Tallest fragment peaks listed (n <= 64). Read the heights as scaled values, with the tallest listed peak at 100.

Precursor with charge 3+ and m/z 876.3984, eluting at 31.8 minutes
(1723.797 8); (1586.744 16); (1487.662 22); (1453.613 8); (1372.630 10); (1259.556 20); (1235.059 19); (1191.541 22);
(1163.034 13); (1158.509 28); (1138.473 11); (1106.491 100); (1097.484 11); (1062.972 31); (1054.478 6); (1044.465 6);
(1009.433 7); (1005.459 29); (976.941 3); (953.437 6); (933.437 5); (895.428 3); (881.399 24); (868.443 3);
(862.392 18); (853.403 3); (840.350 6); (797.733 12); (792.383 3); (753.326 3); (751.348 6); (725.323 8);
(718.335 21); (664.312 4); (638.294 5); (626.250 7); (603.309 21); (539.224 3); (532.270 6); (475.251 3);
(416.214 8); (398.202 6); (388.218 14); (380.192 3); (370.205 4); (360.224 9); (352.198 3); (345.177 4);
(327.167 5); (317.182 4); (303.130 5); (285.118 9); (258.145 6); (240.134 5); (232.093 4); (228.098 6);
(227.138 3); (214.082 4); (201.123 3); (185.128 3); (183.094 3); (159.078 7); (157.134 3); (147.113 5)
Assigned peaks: 147.11 y1; 159.08 b2; 201.12 int(LS); 214.08 int(SSG-H2O); 228.10 b3-H2O; 232.09 int(SSG); 240.13 int(SGL-H2O); 258.15 int(SGL); 285.12 b4-H2O; 303.13 b4; 345.18 int(SSGL); 360.22 y3; 388.22 a5; 398.20 b5-H2O; 416.21 b5; 475.25 y4; 532.27 y5; 603.31 y6; 718.34 y7; 853.40 y16-H2O^2+; 862.39 y16^2+; 881.40 y8; 933.44 y18^2+; 976.94 y19^2+; 1005.46 y20^2+; 1044.47 y9; 1054.48 y21-NH3^2+; 1062.97 y21^2+; 1097.48 y22-H2O^2+; 1106.49 y22^2+; 1158.51 y11; 1163.03 y23^2+; 1191.54 y24^2+; 1235.06 y25^2+; 1259.56 y12; 1372.63 y13; 1487.66 y14; 1586.74 y15; 1723.80 y16
Shortlist:
1) ASSGLSDGSAAHVDLTGGYYDAGDNVK (very strong, 99%)
Monoisotopic mass: 2626.1783 Da; Mass error: -1.9 ppm; Matched intensity: 81%; Bonds covered: 22 of 26; Neutral mass: 2626.173 Da; Residues the ladder does not order: A1-S2, N25-V26

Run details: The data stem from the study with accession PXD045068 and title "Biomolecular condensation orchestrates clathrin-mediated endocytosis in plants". Sample origin: Arabidopsis thaliana. Experimental condition: strain: PSB-D; material: cell suspension culture. The protein sample was treated with trypsin for digestion. Acquisition instrument: Q Exactive.